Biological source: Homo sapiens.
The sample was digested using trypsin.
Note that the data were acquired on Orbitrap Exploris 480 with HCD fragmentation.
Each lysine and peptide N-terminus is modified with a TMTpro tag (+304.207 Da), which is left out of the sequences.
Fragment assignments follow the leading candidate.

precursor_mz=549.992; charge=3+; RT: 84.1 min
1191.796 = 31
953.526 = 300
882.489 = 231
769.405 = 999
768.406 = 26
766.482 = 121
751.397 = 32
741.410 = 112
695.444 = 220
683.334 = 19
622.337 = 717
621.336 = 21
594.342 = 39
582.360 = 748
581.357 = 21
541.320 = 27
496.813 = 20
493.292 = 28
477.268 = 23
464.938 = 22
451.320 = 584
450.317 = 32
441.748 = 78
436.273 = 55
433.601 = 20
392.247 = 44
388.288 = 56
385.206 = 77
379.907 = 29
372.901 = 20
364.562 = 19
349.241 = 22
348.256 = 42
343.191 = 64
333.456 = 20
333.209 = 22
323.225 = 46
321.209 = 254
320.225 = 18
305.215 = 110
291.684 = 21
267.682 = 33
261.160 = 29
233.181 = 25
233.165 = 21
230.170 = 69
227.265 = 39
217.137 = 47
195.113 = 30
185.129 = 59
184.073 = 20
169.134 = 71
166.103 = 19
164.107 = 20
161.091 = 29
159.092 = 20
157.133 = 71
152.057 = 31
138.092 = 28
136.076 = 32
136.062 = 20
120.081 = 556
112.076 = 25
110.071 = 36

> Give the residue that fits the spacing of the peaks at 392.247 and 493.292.
The gap equals 101.045 and corresponds to threonine (T), which has a residue mass of 101.048.

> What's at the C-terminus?
Lysine, i.e. K.

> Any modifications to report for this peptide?
No reportable modification.

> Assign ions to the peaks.
y1 +K (451.320) | y2 +M (582.360) | y2^2+ (291.684) | y3 +L (695.444) | y4 +A (766.482) | b1 +S (392.247) | b2 +T (493.292) | b3 +E (622.337) | b4 +F (769.405) | b5 +L (882.489) | b6 +A (953.526) | b4-18 (751.397) | a3 (594.342) | a4 (741.410) | internal LA-28 (157.133) | internal LA (185.129) | internal FL-28 (233.165) | internal FL (261.160) | imm. F (120.081) | whole tag (305.215)

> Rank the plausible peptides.
STEFLALMK
Confidence in the match: 99%

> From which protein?
Cytoplasmic dynein 1 heavy chain 1 (DYNC1H1, Q14204), residues 1572 to 1580.

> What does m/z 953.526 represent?
For m/z 953.526, the assignment is b6: the first 6 residues (STEFLA), charge 1+.

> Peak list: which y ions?
y1, y2, y3 and y4.